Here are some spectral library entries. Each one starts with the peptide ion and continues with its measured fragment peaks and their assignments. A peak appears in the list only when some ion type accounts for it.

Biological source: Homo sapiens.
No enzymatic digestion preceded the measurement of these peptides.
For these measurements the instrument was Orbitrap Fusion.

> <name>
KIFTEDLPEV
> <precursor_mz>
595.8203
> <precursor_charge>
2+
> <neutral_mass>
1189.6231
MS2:
118.09 0.14 = y1
120.08 0.09 = immonium F
199.11 0.28 = internal-PE-CO
214.19 0.03 = a2
227.10 0.55 = internal-PE
229.12 0.18 = y2-H2O
247.13 0.04 = y2
249.12 0.04 = internal-FT
326.17 0.16 = y3-H2O
344.18 0.64 = y3
346.12 0.15 = internal-TED
371.24 0.04 = b3-H2O
389.25 0.04 = b3
459.21 0.07 = internal-TEDL
493.19 0.12 = internal-FTED
619.35 0.13 = b5
716.36 0.14 = b6-H2O
734.37 0.61 = b6
819.46 0.37 = a7
829.45 0.12 = b7-H2O
847.46 1.00 = b7
1073.56 0.13 = b9
END
Conf.: near certain, 99%